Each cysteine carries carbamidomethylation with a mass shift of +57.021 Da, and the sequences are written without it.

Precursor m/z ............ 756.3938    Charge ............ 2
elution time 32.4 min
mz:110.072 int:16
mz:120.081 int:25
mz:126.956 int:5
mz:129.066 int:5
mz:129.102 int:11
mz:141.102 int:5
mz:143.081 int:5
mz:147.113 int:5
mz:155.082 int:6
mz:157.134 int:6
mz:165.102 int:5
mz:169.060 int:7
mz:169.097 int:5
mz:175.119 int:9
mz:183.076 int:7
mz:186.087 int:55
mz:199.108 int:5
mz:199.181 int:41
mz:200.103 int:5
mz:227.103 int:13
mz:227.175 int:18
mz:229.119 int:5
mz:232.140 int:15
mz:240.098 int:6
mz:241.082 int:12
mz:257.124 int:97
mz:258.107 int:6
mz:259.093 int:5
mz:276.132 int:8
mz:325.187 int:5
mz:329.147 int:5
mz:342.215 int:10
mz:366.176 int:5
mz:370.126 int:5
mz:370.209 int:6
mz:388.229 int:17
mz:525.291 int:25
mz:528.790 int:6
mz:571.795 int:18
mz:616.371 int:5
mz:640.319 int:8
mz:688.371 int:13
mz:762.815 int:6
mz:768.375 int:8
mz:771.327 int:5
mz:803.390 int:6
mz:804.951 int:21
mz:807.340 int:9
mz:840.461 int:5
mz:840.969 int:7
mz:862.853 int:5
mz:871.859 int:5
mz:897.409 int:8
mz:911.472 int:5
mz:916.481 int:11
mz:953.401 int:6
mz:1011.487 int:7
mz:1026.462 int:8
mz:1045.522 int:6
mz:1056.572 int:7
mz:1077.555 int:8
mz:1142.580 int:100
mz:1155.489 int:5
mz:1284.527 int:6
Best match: GQAIPELDSNLQAR
Est. probability: 99%
Mass error: -0.6 ppm | Intensity explained: 46% | Bonds covered: 7 of 13 | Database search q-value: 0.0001 | Observed mass: 1510.773 Da | Order not shown by the fragments: G1-Q2, L7-D8, S9-A13
Peak annotations:
mz:110.072 int:16 <?>
mz:120.081 int:25 <?>
mz:126.956 int:5 <?>
mz:129.066 int:5 <?>
mz:129.102 int:11 <?>
mz:141.102 int:5 <?>
mz:143.081 int:5 <?>
mz:147.113 int:5 <?>
mz:155.082 int:6 <?>
mz:157.134 int:6 <?>
mz:165.102 int:5 <?>
mz:169.060 int:7 <b2-17>
mz:169.097 int:5 <?>
mz:175.119 int:9 <y1>
mz:183.076 int:7 <?>
mz:186.087 int:55 <b2>
mz:199.108 int:5 <int(PE-28)>
mz:199.181 int:41 <?>
mz:200.103 int:5 <int(QA)>
mz:227.103 int:13 <int(PE)>
mz:227.175 int:18 <?>
mz:229.119 int:5 <int(LD)>
mz:232.140 int:15 <?>
mz:240.098 int:6 <b3-17>
mz:241.082 int:12 <?>
mz:257.124 int:97 <b3>
mz:258.107 int:6 <?>
mz:259.093 int:5 <?>
mz:276.132 int:8 <?>
mz:325.187 int:5 <?>
mz:329.147 int:5 <?>
mz:342.215 int:10 <a4>
mz:366.176 int:5 <?>
mz:370.126 int:5 <?>
mz:370.209 int:6 <b4>
mz:388.229 int:17 <?>
mz:525.291 int:25 <?>
mz:528.790 int:6 <?>
mz:571.795 int:18 <y10^2>
mz:616.371 int:5 <?>
mz:640.319 int:8 <?>
mz:688.371 int:13 <y6>
mz:762.815 int:6 <?>
mz:768.375 int:8 <?>
mz:771.327 int:5 <?>
mz:803.390 int:6 <?>
mz:804.951 int:21 <?>
mz:807.340 int:9 <?>
mz:840.461 int:5 <?>
mz:840.969 int:7 <?>
mz:862.853 int:5 <?>
mz:871.859 int:5 <?>
mz:897.409 int:8 <?>
mz:911.472 int:5 <?>
mz:916.481 int:11 <y8>
mz:953.401 int:6 <?>
mz:1011.487 int:7 <?>
mz:1026.462 int:8 <?>
mz:1045.522 int:6 <y9>
mz:1056.572 int:7 <?>
mz:1077.555 int:8 <?>
mz:1142.580 int:100 <y10>
mz:1155.489 int:5 <?>
mz:1284.527 int:6 <?>

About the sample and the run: The sample is from Mus musculus. Proximity labelling study identifying proteins near mitofusin 2: biotinylated proteins from mouse B16F10 melanoma cells stably expressing TurboID-MFN2 were enriched on streptavidin beads and analysed by proteomics. The sample was digested using trypsin. The instrument in this experiment was Q Exactive; ions were fragmented by HCD.